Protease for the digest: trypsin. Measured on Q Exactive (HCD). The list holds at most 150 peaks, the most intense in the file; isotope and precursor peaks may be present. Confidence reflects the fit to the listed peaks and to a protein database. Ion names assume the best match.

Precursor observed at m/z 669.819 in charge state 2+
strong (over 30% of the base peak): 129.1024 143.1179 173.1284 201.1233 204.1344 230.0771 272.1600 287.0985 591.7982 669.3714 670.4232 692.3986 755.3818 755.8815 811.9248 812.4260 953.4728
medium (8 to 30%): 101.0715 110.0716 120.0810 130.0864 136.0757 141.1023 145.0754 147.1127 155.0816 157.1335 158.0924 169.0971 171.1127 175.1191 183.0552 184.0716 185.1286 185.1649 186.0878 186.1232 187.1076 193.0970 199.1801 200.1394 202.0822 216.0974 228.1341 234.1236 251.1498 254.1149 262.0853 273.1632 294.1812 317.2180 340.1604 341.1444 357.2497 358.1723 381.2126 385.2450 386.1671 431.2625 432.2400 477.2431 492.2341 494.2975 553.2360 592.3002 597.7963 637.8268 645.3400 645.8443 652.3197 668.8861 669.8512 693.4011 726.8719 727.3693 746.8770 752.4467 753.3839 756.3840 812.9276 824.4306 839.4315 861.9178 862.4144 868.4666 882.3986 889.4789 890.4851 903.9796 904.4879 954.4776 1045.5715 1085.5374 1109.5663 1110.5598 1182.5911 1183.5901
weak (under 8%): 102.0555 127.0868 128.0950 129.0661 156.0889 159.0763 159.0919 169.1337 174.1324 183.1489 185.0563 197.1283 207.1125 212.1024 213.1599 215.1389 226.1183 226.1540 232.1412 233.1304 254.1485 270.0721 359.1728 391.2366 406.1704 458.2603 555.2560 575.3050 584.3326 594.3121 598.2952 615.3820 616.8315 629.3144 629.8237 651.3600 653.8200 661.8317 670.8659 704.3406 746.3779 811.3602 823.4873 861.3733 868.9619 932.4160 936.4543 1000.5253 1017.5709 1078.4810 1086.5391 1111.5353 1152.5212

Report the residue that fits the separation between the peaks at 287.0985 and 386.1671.
With a residue mass of 99.0684, valine (V) matches the gap of 99.0686.

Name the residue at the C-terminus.
Lysine, written K.

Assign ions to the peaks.
129.1024 (y1-H2O); 692.3986 (y6); 230.0771 (b2); 953.4728 (y8); 287.0985 (b3); 381.2126 (y3); 889.4789 (y8-CH4SO); 147.1127 (y1); 120.0810 (immonium F); 954.4776 (y8 M+1); 693.4011 (y6 M+1); 839.4315 (y7); 130.0864 (y1-NH3); 358.1723 (a4); 1109.5663 (y10); 294.1812 (y2); 202.0822 (a2); 386.1671 (b4); 494.2975 (y4); 1110.5598 (y10 M+1); 637.8268 (p-CH4SO++); 1045.5715 (y10-CH4SO); 890.4851 (y8-CH4SO M+1); 477.2431 (y8++); 359.1728 (a4 M+1); 936.4543 (y8-NH3); 270.0721 (b3-NH3)

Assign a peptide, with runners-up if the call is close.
{"NDGVNM(+15.99)PTLSFK": "99%"}

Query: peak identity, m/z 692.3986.
The ion at m/z 692.3986 is y6, corresponding to the last 6 residues (PTLSFK), charge 1+.

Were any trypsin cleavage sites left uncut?
None.

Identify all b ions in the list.
b2, b3 and b4.